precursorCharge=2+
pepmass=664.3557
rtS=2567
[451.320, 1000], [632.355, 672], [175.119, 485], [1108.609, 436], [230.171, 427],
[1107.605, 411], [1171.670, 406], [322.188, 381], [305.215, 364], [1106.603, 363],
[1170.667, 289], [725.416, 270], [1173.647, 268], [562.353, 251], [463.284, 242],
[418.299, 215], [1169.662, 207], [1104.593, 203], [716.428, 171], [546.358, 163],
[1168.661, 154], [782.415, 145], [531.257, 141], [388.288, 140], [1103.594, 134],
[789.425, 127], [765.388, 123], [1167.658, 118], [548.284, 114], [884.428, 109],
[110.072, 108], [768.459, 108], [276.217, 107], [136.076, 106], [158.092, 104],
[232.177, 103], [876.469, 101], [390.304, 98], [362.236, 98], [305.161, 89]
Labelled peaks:
y1 +R	175.119
y2 +F	322.188
y4 +PE	548.284
y6 +LQ	789.425
y1-NH3	158.092
y2-NH3	305.161
y4-NH3	531.257
b4-CH4SO	716.428
precursor-CH4SO^2	632.355
intact tag	305.215
Candidate peptides:
* [TMTpro]-M[Oxidation]SLQPEFR (99%)
Modified residues: a TMTpro tag on the N-terminus and oxidation on M1
Mass error: +3.1 ppm
Share of listed intensity explained: 28%
Precursor neutral mass: 1326.697 Da
Residues whose order the peaks leave open: M1-S2, L3-Q4, P5-E6

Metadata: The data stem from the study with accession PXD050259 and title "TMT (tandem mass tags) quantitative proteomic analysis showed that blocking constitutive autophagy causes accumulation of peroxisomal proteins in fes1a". The sample originates from Arabidopsis thaliana. Sample conditions: material: seedlings; medium: MS solid medium. Digest: trypsin. The measurements used Q Exactive HF as the mass spectrometer and HCD for fragmentation.